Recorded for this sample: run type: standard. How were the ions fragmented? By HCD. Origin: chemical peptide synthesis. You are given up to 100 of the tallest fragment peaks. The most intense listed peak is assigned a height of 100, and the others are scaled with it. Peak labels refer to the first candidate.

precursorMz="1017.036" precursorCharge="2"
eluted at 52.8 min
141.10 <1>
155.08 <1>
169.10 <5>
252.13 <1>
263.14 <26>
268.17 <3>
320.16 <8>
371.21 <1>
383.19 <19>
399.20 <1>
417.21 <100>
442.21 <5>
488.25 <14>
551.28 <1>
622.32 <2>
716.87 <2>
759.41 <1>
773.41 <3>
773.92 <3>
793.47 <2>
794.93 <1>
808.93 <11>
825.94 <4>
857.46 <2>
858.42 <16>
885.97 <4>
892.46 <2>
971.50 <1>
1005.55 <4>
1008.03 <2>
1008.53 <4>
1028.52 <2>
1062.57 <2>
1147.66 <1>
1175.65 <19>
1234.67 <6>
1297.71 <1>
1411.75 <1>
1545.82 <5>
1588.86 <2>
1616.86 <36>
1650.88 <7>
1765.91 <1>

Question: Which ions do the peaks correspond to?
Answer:
263.14 y2
320.16 y3
417.21 y4
488.25 y5
858.42 y8
971.50 y9
1028.52 y10
1297.71 y12
1411.75 y13
1650.88 y16
825.94 y16²⁺
1765.91 y17
169.10 b2
268.17 b3
383.19 b4
551.28 b6
622.32 b7
892.46 b9
1005.55 b10
1062.57 b11
1175.65 b12
716.87 b14²⁺
1545.82 b15
773.41 b15²⁺
1616.86 b16
808.93 b16²⁺
857.46 b17²⁺
885.97 b18²⁺
399.20 y4-H2O
141.10 a2
1147.66 a12
1588.86 a16
1008.03 precursor-H2O²⁺
1008.53 precursor-NH3²⁺
155.08 internal PG
252.13 internal PGP
442.21 internal PC(+57.02)LA
773.92 b15²⁺ 13C

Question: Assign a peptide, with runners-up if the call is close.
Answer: PAVDPAANRLGLPC(+57.02)LAPGPF - confident, 99%